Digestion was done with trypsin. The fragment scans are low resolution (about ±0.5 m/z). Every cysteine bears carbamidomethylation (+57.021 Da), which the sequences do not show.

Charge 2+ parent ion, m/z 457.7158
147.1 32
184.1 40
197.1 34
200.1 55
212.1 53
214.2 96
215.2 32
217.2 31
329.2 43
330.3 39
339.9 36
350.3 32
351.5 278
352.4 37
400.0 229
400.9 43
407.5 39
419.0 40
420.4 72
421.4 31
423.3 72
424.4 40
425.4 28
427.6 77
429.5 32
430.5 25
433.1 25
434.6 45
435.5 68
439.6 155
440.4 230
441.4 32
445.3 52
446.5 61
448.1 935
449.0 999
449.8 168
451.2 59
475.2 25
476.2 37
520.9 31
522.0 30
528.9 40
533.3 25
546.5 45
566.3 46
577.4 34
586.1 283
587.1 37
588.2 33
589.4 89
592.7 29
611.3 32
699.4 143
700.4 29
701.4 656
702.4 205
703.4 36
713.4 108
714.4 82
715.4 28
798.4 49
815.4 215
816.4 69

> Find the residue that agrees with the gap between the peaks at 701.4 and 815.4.
Gap: 114.0 | Match: asparagine (N) | Residue mass: 114.0

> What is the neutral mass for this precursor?
It comes to 913.417 Da, via (m/z − 1.00728) × 2.

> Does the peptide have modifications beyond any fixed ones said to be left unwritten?
No, none.

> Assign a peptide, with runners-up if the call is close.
{"VNDYFEK": "99%"}

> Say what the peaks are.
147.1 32 y1
184.1 40 unknown
197.1 34 b2-NH3
200.1 55 unknown
212.1 53 unknown
214.2 96 b2
215.2 32 unknown
217.2 31 unknown
329.2 43 b3
330.3 39 unknown
339.9 36 unknown
350.3 32 unknown
351.5 278 y5++
352.4 37 unknown
400.0 229 unknown
400.9 43 unknown
407.5 39 unknown
419.0 40 unknown
420.4 72 unknown
421.4 31 unknown
423.3 72 y3
424.4 40 unknown
425.4 28 unknown
427.6 77 unknown
429.5 32 unknown
430.5 25 unknown
433.1 25 unknown
434.6 45 unknown
435.5 68 unknown
439.6 155 unknown
440.4 230 unknown
441.4 32 unknown
445.3 52 unknown
446.5 61 unknown
448.1 935 unknown
449.0 999 prec-H2O++
449.8 168 unknown
451.2 59 unknown
475.2 25 b4-NH3
476.2 37 unknown
520.9 31 unknown
522.0 30 unknown
528.9 40 unknown
533.3 25 unknown
546.5 45 unknown
566.3 46 unknown
577.4 34 unknown
586.1 283 unknown
587.1 37 unknown
588.2 33 unknown
589.4 89 unknown
592.7 29 unknown
611.3 32 a5
699.4 143 unknown
700.4 29 unknown
701.4 656 y5
702.4 205 y5 iso1
703.4 36 unknown
713.4 108 unknown
714.4 82 unknown
715.4 28 unknown
798.4 49 y6-NH3
815.4 215 y6
816.4 69 y6 iso1

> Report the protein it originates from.
MACPF domain-containing protein (A0A8W8IH54), residues 239 to 245 (shared; other genes: 5).